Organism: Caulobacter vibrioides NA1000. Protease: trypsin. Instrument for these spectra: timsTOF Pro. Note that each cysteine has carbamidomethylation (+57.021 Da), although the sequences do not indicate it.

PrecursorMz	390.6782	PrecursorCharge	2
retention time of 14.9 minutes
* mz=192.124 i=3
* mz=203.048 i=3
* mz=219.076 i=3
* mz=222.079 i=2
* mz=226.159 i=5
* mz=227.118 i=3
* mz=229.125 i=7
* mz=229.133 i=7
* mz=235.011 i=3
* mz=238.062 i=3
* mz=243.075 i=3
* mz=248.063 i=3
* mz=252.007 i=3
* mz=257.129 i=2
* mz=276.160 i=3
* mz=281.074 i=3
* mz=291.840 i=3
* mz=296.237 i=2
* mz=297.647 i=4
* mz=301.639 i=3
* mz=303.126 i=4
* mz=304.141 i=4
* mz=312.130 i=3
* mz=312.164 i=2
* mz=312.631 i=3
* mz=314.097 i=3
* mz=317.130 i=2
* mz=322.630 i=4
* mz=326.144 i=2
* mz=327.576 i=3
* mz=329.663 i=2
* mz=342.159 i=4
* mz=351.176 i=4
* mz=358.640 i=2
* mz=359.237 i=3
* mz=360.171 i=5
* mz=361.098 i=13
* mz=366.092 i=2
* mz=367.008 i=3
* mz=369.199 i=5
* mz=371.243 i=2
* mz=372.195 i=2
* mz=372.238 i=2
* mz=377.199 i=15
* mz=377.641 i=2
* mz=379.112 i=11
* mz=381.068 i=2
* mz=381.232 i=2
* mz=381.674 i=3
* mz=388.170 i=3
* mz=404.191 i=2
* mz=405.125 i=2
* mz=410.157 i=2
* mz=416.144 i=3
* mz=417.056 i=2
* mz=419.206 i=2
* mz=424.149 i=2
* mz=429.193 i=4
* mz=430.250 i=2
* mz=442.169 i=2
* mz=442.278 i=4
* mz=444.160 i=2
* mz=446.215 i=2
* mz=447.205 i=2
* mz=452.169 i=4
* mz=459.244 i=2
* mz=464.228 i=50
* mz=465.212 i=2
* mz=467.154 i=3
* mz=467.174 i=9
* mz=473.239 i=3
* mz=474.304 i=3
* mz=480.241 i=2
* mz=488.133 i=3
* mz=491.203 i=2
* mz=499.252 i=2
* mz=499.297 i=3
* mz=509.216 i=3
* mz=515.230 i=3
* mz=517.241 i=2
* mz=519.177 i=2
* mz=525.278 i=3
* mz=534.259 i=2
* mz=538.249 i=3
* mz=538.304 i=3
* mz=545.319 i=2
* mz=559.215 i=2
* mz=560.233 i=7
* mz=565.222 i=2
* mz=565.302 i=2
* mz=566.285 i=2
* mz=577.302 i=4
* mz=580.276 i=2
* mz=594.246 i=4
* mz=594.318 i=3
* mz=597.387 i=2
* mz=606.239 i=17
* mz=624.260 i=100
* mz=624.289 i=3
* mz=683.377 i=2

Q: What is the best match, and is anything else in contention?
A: GVCSMAR
Probability: 95%
Competing matches: none found

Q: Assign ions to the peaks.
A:
y2-17	229.133
y5^2	312.631
b3	317.130
y3-17	360.171
int(CSM-18)	361.098
y3	377.199
int(CSM)	379.112
prec-18^2	381.674
y4-18	446.215
y4-17	447.205
y4	464.228
b6	606.239
y5	624.260

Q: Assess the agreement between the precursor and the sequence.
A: m/z (calc) = 390.6782; error = 0.0 ppm.

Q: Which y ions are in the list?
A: y3, y4 and y5.